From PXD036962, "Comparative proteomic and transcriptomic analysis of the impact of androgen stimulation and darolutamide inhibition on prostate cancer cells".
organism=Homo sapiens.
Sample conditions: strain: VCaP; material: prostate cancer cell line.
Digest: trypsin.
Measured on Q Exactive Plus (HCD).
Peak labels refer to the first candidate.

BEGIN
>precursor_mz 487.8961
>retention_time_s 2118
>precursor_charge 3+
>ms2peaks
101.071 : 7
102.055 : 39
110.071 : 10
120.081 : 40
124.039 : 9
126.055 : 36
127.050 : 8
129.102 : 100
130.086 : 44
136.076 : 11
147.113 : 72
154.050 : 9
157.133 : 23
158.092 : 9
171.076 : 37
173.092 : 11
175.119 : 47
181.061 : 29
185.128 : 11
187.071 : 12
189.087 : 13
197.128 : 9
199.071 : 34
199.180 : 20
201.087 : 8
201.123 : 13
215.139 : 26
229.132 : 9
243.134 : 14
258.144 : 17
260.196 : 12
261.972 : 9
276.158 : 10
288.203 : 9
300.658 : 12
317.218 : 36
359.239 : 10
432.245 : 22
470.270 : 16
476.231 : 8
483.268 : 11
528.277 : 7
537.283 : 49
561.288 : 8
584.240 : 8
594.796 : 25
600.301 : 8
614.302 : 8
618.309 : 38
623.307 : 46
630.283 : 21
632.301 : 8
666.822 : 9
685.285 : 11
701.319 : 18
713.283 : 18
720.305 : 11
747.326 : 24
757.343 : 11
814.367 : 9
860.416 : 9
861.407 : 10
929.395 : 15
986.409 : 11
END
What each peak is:
147.113 → y1+
260.196 → y2+
317.218 → y3+
432.245 → y4+
561.288 → y5+
618.309 → y6+
537.283 → y10++
594.796 → y11++
623.307 → y12++
666.822 → y13++
129.102 → y1-H2O+
130.086 → y1-NH3+
600.301 → y6-H2O+
528.277 → y10-H2O++
614.302 → y12-H2O++
199.071 → b2-H2O+
584.240 → b6-H2O+
713.283 → b7-H2O+
102.055 → a1+
189.087 → a2+
187.071 → internal-GE
215.139 → internal-EL-CO
243.134 → internal-EL
Likeliest peptide: ESGN(deam)GRELGEDGLK (prob. 0.99)
PTMs: deamidation on N4; Elemental formula: C58H96N18O26; Calculated mass: 1460.6743 Da; Error: -5.4 ppm; Explained intensity: 51%; Bond coverage: 10 of 13; Protein match: Aldehyde dehydrogenase X, mitochondrial (ALDH1B1, P30837); Residues: 487-500; Species: Homo sapiens; Measured neutral mass: 1460.666 Da; Residues whose order the peaks leave open: G5-L8